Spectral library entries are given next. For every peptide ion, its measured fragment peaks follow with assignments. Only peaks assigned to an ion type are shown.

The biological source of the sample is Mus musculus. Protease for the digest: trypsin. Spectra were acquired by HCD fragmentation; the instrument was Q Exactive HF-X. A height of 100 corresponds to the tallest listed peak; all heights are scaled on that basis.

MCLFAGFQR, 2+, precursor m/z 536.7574
84.045 7 Q-NH3 immonium
86.097 100 L/I immonium
104.053 35 M immonium
120.081 43 F immonium
175.119 23 y(1)
207.062 20 a(2)
235.057 44 b(2)
303.177 4 y(2)
348.141 16 b(3)
433.219 3 y(3)-NH3
450.244 6 y(3)
507.267 27 y(4)
578.305 47 y(5)
725.374 34 y(6)
821.436 1 y(7)-NH3
838.456 14 y(7)
941.462 15 y(8)
Estimated probability: 0.99

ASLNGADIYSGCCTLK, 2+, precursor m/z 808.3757
129.103 45 y(1)-H2O
136.076 27 Y immonium
147.113 26 y(1)
173.129 30 internal SL-CO
201.123 25 internal SL
228.134 31 internal LN
243.110 16 internal NGA
254.150 49 b(3)-H2O
260.197 24 y(2)
358.134 21 internal NGAD
369.175 8 b(4)-NH3
386.205 10 b(4)
426.198 24 b(5)-NH3
443.224 11 b(5)
497.235 11 b(6)-NH3
567.268 9 y(5)
611.279 7 b(7)-H2O
612.263 10 b(7)-NH3
624.282 25 y(6)
629.283 8 b(7)
711.315 54 y(7)
874.378 100 y(8)
987.463 34 y(9)
1084.474 5 y(10)-H2O
1102.487 61 y(10)
1173.527 21 y(11)
1230.551 45 y(12)
1326.566 5 y(13)-H2O
1327.568 10 y(13)-NH3
1344.589 30 y(13)
1440.629 3 y(14)-NH3
1457.660 3 y(14)
Estimated probability: 0.99

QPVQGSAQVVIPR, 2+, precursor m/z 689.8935
101.071 15 a(1)
175.119 25 y(1)
208.108 18 b(2)-H2O
209.092 9 b(2)-NH3
228.134 10 internal VQ
255.145 5 y(2)-NH3
272.172 35 y(2)
307.176 3 b(3)-H2O
308.161 5 b(3)-NH3
325.187 15 b(3)
385.256 16 y(3)
436.219 5 b(4)-NH3
484.323 11 y(4)
493.241 8 b(5)-NH3
518.799 6 y(10)-H2O^2+
580.271 3 b(6)-NH3
583.393 7 y(5)
680.888 100 precursor-H2O^2+
711.453 7 y(6)
782.491 9 y(7)
869.522 8 y(8)
878.440 4 b(9)-NH3
926.542 30 y(9)
1037.574 6 y(10)-NH3
1054.600 11 y(10)
1153.669 10 y(11)
Estimated probability: 0.99